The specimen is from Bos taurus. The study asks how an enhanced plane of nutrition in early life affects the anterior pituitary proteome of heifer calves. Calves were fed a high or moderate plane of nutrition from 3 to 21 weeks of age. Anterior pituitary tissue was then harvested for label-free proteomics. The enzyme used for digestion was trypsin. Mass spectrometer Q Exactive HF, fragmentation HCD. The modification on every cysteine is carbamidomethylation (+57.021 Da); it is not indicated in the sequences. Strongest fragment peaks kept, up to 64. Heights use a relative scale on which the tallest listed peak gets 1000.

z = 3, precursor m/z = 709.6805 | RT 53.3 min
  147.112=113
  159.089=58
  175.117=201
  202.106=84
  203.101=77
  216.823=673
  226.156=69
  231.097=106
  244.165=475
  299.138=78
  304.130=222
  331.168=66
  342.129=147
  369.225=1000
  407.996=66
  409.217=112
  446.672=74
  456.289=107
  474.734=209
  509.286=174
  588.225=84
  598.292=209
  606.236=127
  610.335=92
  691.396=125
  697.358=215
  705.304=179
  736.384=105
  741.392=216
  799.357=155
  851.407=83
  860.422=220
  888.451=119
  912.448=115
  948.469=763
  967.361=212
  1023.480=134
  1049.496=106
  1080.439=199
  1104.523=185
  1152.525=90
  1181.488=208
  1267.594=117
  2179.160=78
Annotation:
175.12 y1
369.23 y3
456.29 b4
598.29 y5
610.34 b6-NH3
697.36 y6
741.39 b7
860.42 y7
888.45 b8
1023.48 y8
1104.52 b10
1152.53 y9
1267.59 b11
Interpretation: RSVLGNNFSEYYVNDPPR
Assignment confidence: very strong, 99%
Elemental formula: C94H139N27O30 | Intensity explained: 35% | Bond coverage: 10 of 17 | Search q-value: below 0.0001 | Species: Bos taurus | Precursor neutral mass: 2126.020 Da